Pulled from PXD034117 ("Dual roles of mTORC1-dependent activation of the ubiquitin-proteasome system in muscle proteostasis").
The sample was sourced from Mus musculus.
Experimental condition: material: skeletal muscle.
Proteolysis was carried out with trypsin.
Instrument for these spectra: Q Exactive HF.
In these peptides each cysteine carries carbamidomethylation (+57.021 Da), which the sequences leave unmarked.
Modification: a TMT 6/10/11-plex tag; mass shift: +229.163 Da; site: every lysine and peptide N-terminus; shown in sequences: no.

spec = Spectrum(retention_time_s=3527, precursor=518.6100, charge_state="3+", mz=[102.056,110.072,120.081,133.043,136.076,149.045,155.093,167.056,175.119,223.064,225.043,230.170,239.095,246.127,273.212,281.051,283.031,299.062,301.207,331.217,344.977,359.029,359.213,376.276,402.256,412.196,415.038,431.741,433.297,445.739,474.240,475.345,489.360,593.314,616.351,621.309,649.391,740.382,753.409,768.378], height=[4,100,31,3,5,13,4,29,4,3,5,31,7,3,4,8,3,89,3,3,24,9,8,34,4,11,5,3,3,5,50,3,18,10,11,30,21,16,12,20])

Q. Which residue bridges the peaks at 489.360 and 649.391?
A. The gap comes to 160.031. The residue that fits is cysteine (C) with carbamidomethylation, residue mass 160.031.

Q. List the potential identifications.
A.
- EDFFHCLK | very likely

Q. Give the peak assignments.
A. y1 = 376.276, y2 = 489.360, y3 = 649.391, b1 = 359.213, b2 = 474.240, b3 = 621.309, b4 = 768.378, a1 = 331.217, a3 = 593.314, a4 = 740.382, Imm-E = 102.056, Imm-H = 110.072, Imm-F = 120.081, Imm-C(cam) = 133.043, intact tag = 230.170

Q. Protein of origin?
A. RING finger and CHY zinc finger domain-containing protein 1 (Rchy1, Q9CR50), residues 114 to 121.

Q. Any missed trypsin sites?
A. None were missed.